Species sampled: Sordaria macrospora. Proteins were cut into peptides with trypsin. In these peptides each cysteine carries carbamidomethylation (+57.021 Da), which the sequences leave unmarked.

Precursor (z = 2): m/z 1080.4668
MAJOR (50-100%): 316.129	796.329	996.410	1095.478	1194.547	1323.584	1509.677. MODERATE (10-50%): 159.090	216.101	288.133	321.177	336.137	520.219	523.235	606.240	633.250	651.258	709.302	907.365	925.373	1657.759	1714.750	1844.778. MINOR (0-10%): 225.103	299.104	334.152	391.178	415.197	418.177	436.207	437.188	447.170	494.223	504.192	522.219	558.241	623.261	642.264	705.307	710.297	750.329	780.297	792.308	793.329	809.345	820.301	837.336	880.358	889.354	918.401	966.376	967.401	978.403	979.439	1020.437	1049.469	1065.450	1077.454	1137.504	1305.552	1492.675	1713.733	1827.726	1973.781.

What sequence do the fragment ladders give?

The precursor ion (m/z 1080.4668, charge 2+) has a neutral mass of 2158.919 Da.

y series, C-terminal residue first, counted from water plus a proton (19.018):
y 321.177: +302.159 = an unresolved gap
y 436.207: +115.030 = D
y 523.235: +87.028 = S
y 709.302: +186.067 = possibly W, or A + D, or E + G
y 796.329: +87.027 = S
y 925.373: +129.044 = E
y 996.410: +71.037 = A
y 1095.478: +99.068 = V
y 1194.547: +99.069 = V
y 1323.584: +129.037 = E
y 1509.677: +186.093 = W
Last y ion to whole peptide (MH+): 650.25 = an unresolved gap

The b ions, taken from the N-terminus, build up from a proton (1.007):
b2 316.129: +315.122 = possibly E + W
b3 447.170: +131.041 = M
b4 504.192: +57.022 = G
b5 651.258: +147.066 = F
b6 837.336: +186.078 = W
b7 966.376: +129.040 = E
b8 1065.450: +99.074 = V

What the steps support is [315.122 Da]MGFWEVVAES[186.067 Da]SD[302.159 Da]; they leave the rest open.

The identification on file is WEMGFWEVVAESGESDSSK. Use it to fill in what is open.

WE weighs 315.122, for the gap of 315.122.
GE weighs 186.064, for the gap of 186.067.
SSK weighs 302.159, for the gap of 302.159.
The whole peptide comes to 2158.915 Da, against 2158.919 measured.

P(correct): 0.99
Peak labels: 996.410 (y10); 1095.478 (y11); 1323.584 (y13); 796.329 (y8); 316.129 (b2); 1194.547 (y12); 1509.677 (y14); 925.373 (y9); 159.090 (imm(W)); 523.235 (y5); 651.258 (b5); 709.302 (y7); 1844.778 (y17); 520.219 (internal-GFWE); 321.177 (y3); 907.365 (y9-H2O); 633.250 (b5-H2O); 288.133 (a2); 336.137 (internal-MGF); 978.403 (y10-H2O); 447.170 (b3); 623.261 (a5); 1065.450 (b8); 522.219 (internal-MGFW); 415.197 (internal-WEV); 837.336 (b6); 436.207 (y4); 809.345 (a6); 391.178 (internal-GFW); 966.376 (b7); 504.192 (b4); 334.152 (internal-FW)